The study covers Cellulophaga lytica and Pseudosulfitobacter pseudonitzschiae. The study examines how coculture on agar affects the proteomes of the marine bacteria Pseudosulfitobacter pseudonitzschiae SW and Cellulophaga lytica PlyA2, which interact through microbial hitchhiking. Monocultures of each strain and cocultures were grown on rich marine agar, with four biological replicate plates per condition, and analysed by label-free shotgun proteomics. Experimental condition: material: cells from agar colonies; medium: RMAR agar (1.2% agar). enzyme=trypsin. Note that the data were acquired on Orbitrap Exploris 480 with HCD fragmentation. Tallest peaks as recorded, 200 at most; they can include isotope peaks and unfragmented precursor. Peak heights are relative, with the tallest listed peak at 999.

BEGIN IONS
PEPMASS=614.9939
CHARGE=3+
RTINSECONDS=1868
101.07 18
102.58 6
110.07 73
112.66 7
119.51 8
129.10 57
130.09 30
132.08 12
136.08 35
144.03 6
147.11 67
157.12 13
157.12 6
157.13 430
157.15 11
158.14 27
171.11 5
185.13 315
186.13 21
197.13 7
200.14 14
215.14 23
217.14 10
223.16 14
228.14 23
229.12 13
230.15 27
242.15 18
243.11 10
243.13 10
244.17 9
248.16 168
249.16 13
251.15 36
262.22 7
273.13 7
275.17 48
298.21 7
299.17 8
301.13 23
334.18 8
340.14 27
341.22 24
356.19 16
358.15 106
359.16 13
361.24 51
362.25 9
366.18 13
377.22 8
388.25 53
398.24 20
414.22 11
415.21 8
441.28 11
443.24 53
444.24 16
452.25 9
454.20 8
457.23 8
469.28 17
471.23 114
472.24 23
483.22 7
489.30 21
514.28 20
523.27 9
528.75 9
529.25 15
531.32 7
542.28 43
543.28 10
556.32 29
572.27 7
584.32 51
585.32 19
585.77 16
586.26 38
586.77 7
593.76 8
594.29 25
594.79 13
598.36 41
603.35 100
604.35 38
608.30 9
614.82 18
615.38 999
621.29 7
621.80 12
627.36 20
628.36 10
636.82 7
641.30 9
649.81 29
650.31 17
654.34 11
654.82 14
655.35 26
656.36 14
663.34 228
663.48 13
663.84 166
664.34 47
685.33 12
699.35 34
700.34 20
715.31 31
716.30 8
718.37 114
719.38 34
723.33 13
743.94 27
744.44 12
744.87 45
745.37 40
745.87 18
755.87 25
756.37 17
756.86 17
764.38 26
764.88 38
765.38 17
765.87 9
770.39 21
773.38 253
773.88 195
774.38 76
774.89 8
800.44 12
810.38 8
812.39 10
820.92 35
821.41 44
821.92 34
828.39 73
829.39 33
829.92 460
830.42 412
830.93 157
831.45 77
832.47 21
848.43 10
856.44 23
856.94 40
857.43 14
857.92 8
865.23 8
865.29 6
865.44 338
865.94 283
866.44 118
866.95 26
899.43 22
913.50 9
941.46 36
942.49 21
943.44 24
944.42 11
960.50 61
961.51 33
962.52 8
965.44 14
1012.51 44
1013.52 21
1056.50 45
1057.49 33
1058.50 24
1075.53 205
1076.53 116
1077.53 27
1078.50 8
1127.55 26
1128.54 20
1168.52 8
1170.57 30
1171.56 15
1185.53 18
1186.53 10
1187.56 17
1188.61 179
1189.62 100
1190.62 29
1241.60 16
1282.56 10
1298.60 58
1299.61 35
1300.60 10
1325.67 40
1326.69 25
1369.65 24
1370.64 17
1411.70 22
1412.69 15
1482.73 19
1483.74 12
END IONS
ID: LAIGYHLDELDNQITK 99%
Chemical formula: C82H131N21O27
Mass error: +4.1 ppm
Matched intensity: 68%
Protein: Carbamoyl-phosphate synthase, large subunit (Celly_0164, F0RGH4)
Location: 328-343
Precursor neutral mass: 1841.960 Da
Ion assignments: 829.92 is y14²⁺, 157.13 is a2, 830.42 is y14²⁺ iso1, 865.44 is y15²⁺, 185.13 is b2, 865.94 is y15²⁺ iso1, 773.38 is y13²⁺, 663.34 is y11²⁺, 1075.53 is y9, 773.88 is y13²⁺ iso1, 1188.61 is y10, 248.16 is y2, 663.84 is y11²⁺ iso1, 830.93 is y14²⁺ iso2, 866.44 is y15²⁺ iso2, 1076.53 is y9 iso1, 471.23 is int IGYH, 718.37 is y6, 358.15 is int GYH, 1189.62 is y10 iso1, 603.35 is y5, 831.45 is y7, 774.38 is y13²⁺ iso2, 110.07 is imm H, 147.11 is y1, 960.50 is y8, 129.10 is y1-H2O, 361.24 is y3, 664.34 is y11²⁺ iso2, 744.87 is y12²⁺, 821.41 is y14-NH3²⁺, 1012.51 is b9, 745.37 is y12²⁺ iso1, 1325.67 is y11, 856.94 is y15-NH3²⁺, 604.35 is y5 iso1, 764.88 is y13-H2O²⁺ iso1, 251.15 is int HL, 820.92 is y14-H2O²⁺, 136.08 is imm Y, 821.92 is y14-NH3²⁺ iso1, 719.38 is y6 iso1, 961.51 is y8 iso1, 130.09 is y1-NH3, 1190.62 is y10 iso2, 1077.53 is y9 iso2, 158.14 is a2 iso1, 230.15 is y2-H2O, 866.95 is y15²⁺ iso3, 655.35 is b6, 764.38 is y13-H2O²⁺, 856.44 is y15-H2O²⁺, 215.14 is int IT, 301.13 is int YH, 472.24 is int IGYH iso1, 489.30 is y4, 1013.52 is b9 iso1, 186.13 is b2 iso1, 942.49 is y8-H2O, 627.36 is a6, 1482.73 is b13, 745.87 is y12²⁺ iso2, 101.07 is imm Q, 242.15 is int QI, 765.38 is y13-H2O²⁺ iso2, 356.19 is int NQI, 223.16 is int HL-CO, 654.82 is y11-NH3²⁺, 857.43 is y15-NH3²⁺ iso1, 656.36 is b6 iso1, 249.16 is y2 iso1, 359.16 is int GYH iso1, 366.18 is int HLD, 229.12 is int LD, 1483.74 is b13 iso1, 414.22 is int YHL, 628.36 is a6 iso1, 243.11 is int NQ, 243.13 is int EL, 362.25 is y3 iso1, 962.52 is y8 iso2, 334.18 is int IGY, 197.13 is int IT-H2O, 273.13 is int YH-CO, 298.21 is b3, 171.11 is int IG